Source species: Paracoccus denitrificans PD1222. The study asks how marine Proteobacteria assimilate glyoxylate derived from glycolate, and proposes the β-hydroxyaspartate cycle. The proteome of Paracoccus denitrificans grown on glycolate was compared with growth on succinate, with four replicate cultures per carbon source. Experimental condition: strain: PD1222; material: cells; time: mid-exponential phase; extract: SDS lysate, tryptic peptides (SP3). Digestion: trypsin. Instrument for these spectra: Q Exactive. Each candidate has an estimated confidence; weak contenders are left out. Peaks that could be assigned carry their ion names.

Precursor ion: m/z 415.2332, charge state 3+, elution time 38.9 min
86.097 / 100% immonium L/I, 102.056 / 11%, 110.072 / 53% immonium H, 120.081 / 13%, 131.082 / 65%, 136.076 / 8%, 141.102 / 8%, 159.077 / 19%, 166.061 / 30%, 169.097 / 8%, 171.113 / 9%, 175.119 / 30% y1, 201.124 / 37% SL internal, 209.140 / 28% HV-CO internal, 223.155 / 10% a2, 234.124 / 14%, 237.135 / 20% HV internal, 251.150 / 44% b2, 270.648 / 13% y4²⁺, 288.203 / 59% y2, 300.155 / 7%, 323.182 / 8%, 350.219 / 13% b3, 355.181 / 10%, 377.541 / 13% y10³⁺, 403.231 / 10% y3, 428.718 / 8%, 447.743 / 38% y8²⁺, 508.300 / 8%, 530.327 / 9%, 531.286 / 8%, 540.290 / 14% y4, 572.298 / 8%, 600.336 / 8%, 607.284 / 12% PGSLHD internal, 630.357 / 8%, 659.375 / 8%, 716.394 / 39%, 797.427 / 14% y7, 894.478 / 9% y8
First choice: IHVPGSLHDIR
Confidence: confident
Other possibilities: n/a
Chemical formula: C55H90N18O15 | Mass error: -4.4 ppm | Backbone bonds with an ion: 8 of 10 | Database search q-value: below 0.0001 | Protein: Phosphomethylpyrimidine synthase (thiC, A1B684) | Measured neutral mass: 1242.678 Da | Order taken from the database: G5-L7